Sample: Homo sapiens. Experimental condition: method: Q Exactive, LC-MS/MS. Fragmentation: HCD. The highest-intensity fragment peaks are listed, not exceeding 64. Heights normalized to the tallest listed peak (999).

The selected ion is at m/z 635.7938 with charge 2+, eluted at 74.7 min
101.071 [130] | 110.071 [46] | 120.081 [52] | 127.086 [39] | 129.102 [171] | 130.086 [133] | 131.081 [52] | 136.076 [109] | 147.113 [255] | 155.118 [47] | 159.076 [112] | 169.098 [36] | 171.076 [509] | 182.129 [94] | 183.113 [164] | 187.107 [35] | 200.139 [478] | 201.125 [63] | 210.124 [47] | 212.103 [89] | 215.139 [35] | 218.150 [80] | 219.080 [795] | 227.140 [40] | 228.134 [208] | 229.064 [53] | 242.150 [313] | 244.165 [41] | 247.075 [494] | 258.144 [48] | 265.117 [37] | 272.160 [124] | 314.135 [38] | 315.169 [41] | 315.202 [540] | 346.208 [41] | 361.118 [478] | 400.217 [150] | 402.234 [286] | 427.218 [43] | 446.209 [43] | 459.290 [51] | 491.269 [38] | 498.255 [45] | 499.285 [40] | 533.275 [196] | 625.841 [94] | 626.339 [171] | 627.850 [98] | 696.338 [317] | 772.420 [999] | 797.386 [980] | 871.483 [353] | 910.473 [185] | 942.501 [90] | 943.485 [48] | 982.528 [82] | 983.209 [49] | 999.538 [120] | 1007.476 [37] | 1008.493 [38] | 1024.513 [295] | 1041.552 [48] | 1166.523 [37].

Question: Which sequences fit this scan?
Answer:
1) DMNITYMSPAK (almost certain, 99%)

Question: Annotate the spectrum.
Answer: {"y1-H2O": 129.10, "y1-NH3": 130.09, "Imm-Y": 136.08, "y1": 147.11, "int. PA": 169.10, "y2-H2O": 200.14, "y2-NH3": 201.13, "int. IT": 215.14, "y2": 218.15, "a2": 219.08, "int. NI": 228.13, "b2-H2O": 229.06, "b2": 247.08, "int. TY": 265.12, "y3": 315.20, "b3": 361.12, "y4": 402.23, "y5": 533.28, "y6": 696.34, "y7": 797.39, "y8": 910.47, "y9": 1024.51}
Likely also present: SAIQVPTDLAQK, 2+, precursor 635.85. Ions: b2 159.08, b3 272.16, y3 346.21, b4 400.22, y4 459.29, b5 499.29, y7 772.42, y8 871.48